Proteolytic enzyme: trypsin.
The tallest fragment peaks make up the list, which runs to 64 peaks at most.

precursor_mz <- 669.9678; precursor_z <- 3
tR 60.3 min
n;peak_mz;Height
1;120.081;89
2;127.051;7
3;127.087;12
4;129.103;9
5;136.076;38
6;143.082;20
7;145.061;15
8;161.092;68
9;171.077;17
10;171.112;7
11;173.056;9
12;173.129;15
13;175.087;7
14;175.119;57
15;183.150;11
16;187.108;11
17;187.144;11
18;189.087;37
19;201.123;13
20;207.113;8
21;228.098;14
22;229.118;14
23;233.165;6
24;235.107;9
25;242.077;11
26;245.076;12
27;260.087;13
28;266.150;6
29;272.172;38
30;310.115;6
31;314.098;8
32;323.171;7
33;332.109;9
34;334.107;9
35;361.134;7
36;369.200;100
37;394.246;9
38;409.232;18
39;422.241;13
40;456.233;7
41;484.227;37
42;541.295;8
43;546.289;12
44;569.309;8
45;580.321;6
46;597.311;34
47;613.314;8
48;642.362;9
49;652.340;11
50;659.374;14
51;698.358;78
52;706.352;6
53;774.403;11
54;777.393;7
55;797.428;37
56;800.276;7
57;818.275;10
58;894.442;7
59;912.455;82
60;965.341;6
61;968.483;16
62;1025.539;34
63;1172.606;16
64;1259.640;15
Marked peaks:
- 175.12: y1 +R
- 369.20: y3 +GH
- 484.23: y4 +D
- 597.31: y5 +I
- 698.36: y6 +T
- 797.43: y7 +V
- 912.46: y8 +D
- 1025.54: y9 +I
- 1172.61: y10 +F
- 1259.64: y11 +S
- 189.09: b2 +TS
- 361.13: b4 +GD
- 894.44: y8-H2O
- 171.08: b2-H2O
- 228.10: b3-H2O
- 818.28: b9-H2O
- 965.34: b10-H2O
- 161.09: a2
- 127.05: int. SG-H2O
- 145.06: int. SG
- 173.06: int. GD
- 173.13: int. VT-CO
- 201.12: int. VT
- 207.11: int. SF-CO
- 229.12: int. ID
- 235.11: int. SF
- 242.08: int. SGD-H2O
- 245.08: int. DE
- 260.09: int. SGD
- 310.12: int. DGH
- 314.10: int. SDE-H2O
- 332.11: int. SDE
- 120.08: Imm-F
Proposed peptide: TSGDGSDESFIDVTIDGHR (near certain, 99%)
Modified residues: none | Formula: C82H126N24O35 | Calculated mass: 2006.8817 Da | Explained intensity: 71% | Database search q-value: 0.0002 | Protein: 3-methylcrotonyl CoA carboxylase (PTSG_07327, F2UJ36) | Position in protein: 498-516 | Species: Salpingoeca rosetta | Neutral mass: 2006.882 Da | Residues whose order the peaks leave open: T1-S2, G3-D4, G5-E8, G17-H18